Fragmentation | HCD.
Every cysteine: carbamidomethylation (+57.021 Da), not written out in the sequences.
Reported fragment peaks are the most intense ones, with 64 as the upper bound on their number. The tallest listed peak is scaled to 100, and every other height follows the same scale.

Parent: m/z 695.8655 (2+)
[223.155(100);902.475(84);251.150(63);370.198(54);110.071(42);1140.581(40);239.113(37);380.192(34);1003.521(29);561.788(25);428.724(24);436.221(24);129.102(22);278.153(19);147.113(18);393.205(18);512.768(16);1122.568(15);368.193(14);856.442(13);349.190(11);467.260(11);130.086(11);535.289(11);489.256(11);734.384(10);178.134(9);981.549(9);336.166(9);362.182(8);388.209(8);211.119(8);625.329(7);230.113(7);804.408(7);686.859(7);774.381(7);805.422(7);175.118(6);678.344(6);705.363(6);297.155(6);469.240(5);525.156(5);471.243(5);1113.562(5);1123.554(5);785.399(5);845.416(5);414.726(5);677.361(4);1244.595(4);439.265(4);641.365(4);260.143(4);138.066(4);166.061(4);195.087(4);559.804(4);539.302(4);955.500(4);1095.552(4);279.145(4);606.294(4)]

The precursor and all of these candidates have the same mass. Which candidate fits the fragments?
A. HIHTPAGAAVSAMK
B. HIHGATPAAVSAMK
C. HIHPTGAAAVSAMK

HIHTPAGAAVSAMK, choice A. Looking at matched b and y ions, we get 19 for A, 16 for B and 17 for C.

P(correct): 0.99
Annotation:
immonium H 110.071
y1-H2O 129.102
y1-NH3 130.086
y1 147.113
int(HT-CO) 211.119
a2 223.155
int(HT) 239.113
b2 251.150
y2-H2O 260.143
y2 278.153
int(PAGA) 297.155
int(HTP) 336.166
y3 349.190
int(PAGAA) 368.193
b3-H2O 370.198
b3 388.209
b8++ 393.205
b9++ 428.724
y4 436.221
int(PAGAAV) 467.260
b4-H2O 471.243
b4 489.256
b11-H2O++ 512.768
y5 535.289
y12-H2O++ 561.788
y7 677.361
p-H2O++ 686.859
y8 734.384
b8 785.399
y9 805.422
b9 856.442
y10 902.475
b10 955.500
y11 1003.521
y12-H2O 1122.568
y12-NH3 1123.554
y12 1140.581